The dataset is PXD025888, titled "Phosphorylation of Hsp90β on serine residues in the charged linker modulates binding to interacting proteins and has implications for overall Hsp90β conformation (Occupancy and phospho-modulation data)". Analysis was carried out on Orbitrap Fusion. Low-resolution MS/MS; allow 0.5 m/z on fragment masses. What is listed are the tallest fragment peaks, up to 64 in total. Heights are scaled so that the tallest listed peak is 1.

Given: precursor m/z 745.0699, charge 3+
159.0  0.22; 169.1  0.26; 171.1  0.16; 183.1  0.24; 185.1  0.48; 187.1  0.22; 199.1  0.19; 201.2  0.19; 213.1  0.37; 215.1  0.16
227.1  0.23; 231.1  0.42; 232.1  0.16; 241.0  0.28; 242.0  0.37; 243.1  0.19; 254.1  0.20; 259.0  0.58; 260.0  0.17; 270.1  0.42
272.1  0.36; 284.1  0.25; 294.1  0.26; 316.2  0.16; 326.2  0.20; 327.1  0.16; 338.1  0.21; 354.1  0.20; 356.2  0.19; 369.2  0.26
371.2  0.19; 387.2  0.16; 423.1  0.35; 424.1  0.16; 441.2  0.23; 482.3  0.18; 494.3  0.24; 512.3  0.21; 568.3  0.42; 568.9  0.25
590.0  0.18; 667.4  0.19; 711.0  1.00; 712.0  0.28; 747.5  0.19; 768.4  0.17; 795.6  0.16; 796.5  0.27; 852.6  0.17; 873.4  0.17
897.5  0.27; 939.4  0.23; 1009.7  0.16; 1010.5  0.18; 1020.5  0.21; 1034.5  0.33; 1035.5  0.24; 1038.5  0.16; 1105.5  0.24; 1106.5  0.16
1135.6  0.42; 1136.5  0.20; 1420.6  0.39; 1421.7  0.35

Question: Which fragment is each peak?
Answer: 270.1: y2; 369.2: y3; 185.1: y3++; 482.3: y4; 796.5: y7; 897.5: y8; 1034.5: y9; 1105.5: y10; 1420.6: y13; 711.0: y13++; 852.6: y16++; 568.9: y16+++; 259.0: b2; 241.0: b2-H2O; 354.1: b3-H2O; 441.2: b4-H2O; 512.3: b5-H2O; 231.1: a2; 1035.5: y9 13C; 1106.5: y10 13C; 1421.7: y13 13C

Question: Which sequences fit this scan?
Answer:
1. EELSALVAPAFAHTSQVLVDK[Label:13C(6)15N(2)], probability 0.99

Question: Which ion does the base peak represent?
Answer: The identity of the m/z 711.0 peak is y13++: the last 13 residues (PAFAHTSQVLVDK), charge 2+.

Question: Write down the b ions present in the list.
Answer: b2.

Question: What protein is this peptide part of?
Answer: Multifunctional protein CAD (CAD, P27708), residues 572 to 592.